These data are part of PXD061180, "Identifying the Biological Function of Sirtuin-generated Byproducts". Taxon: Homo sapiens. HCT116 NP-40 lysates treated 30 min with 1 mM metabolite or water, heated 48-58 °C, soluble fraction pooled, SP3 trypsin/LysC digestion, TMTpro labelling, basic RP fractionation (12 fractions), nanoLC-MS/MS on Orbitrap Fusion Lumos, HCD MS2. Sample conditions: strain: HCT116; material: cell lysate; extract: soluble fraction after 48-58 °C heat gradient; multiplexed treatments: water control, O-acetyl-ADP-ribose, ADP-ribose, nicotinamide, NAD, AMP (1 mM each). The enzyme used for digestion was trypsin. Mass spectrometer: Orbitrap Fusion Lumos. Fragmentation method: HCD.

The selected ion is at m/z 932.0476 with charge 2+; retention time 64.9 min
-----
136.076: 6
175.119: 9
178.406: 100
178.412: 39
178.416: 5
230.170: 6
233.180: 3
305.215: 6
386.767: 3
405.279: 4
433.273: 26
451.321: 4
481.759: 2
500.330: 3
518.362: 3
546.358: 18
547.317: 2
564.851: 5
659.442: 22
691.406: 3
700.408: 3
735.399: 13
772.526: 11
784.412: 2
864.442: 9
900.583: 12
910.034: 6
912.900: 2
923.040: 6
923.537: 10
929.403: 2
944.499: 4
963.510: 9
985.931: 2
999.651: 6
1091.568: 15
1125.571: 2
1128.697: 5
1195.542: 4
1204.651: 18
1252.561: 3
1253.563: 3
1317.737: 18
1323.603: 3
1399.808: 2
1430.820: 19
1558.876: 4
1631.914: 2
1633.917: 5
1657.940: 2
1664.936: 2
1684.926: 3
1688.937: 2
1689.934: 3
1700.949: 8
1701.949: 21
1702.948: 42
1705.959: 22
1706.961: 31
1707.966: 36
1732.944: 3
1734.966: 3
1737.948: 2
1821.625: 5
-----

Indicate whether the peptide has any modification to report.
Reportable modification: yes; a TMTpro tag on the N-terminus.

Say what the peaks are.
y1 +R	175.119
y5	547.317
y7 +ST	735.399
y8 +E	864.442
y9 +V	963.510
y10 +Q	1091.568
y11 +L	1204.651
y12 +L	1317.737
y13 +L	1430.820
b1 +[TMTpro]-Q	433.273
b2 +L	546.358
b3 +L	659.442
b4 +L	772.526
b5 +Q	900.583
b6 +V	999.651
b7 +E	1128.697
b10-H2O	1399.808
a1	405.279
a2	518.362
precursor-H2O²⁺	923.040
precursor-NH3²⁺	923.537
whole tag	305.215

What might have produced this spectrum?
[TMTpro]-QLLLQVESTTVATR 99%

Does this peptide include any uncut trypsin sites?
No.

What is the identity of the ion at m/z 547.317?
Identity of m/z 547.317: y5 - the last 5 residues (TVATR), charge 1+.

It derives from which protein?
Ribosomal oxygenase 2 (RIOX2, Q8IUF8), residues 293 to 306.